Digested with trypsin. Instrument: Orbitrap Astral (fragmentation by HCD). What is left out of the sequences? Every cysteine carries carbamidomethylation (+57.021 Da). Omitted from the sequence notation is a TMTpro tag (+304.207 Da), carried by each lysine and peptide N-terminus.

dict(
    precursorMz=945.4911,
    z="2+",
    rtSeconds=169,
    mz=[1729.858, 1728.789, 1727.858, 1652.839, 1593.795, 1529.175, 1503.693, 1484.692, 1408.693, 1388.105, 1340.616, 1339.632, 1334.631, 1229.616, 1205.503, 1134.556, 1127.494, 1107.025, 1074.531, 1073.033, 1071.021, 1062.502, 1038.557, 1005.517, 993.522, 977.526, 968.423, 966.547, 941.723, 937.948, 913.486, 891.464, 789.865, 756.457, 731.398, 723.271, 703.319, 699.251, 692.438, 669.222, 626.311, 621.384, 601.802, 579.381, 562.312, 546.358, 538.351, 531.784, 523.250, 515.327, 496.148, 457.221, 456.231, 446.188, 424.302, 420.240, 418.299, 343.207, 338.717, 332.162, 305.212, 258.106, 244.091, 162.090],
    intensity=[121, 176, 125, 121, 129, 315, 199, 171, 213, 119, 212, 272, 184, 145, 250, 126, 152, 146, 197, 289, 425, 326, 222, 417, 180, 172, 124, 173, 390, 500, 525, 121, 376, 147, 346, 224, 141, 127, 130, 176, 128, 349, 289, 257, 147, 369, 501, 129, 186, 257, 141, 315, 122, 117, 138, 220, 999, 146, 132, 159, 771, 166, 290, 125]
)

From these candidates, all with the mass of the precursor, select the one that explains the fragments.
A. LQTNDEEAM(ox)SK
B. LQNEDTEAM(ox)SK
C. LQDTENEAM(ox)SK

LQDTENEAM(ox)SK, option C.

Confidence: near certain, 99%
What each peak is: 305.212: whole tag; 418.299: b1; 538.351: y2; 546.358: b2; 621.384: y3-CH4SO; 891.464: b5; 977.526: a6; 1005.517: b6; 1134.556: b7; 1229.616: y8; 1334.631: b9-H2O; 1408.693: y10-CH4SO